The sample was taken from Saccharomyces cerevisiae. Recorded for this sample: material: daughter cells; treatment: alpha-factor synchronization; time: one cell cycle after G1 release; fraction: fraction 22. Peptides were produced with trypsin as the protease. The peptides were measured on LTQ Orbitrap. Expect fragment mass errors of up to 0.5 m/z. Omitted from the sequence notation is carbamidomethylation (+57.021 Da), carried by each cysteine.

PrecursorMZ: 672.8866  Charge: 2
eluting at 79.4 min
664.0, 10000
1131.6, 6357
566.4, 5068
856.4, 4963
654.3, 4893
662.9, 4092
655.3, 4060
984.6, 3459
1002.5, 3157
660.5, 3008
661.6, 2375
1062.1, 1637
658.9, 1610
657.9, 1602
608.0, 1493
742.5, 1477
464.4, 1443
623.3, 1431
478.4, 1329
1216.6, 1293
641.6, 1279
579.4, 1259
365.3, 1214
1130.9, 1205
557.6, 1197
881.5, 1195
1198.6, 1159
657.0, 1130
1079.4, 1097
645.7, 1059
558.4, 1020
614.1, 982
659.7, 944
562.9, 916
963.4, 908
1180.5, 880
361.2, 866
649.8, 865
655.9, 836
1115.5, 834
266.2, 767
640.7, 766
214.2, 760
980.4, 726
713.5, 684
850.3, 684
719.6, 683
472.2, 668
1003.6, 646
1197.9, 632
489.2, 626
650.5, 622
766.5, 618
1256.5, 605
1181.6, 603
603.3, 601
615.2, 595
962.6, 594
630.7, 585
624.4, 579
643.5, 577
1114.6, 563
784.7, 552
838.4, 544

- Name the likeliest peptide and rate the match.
  VNFQNTYIVLK[Label:13C(6)]
Est. probability: 0.99

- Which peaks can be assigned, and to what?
  214.2: b2; 266.2: y2; 361.2: b3; 365.3: y3; 472.2: b4-NH3; 478.4: y4; 489.2: b4; 566.4: y9(2+); 603.3: b5; 623.3: y10(2+) or y5-H2O; 641.6: y5; 664.0: precursor-H2O(2+); 742.5: y6; 838.4: y7-H2O; 850.3: b7-NH3; 856.4: y7; 962.6: b8-H2O; 963.4: b8-NH3; 980.4: b8; 984.6: y8; 1079.4: b9; 1114.6: y9-NH3; 1131.6: y9

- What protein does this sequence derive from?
  tRNA (uracil-O(2)-)-methyltransferase (TRM44, Q02648), residues 261 to 271.

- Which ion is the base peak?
  m/z 664.0 is due to precursor-H2O(2+), that is, the whole peptide after loss of water.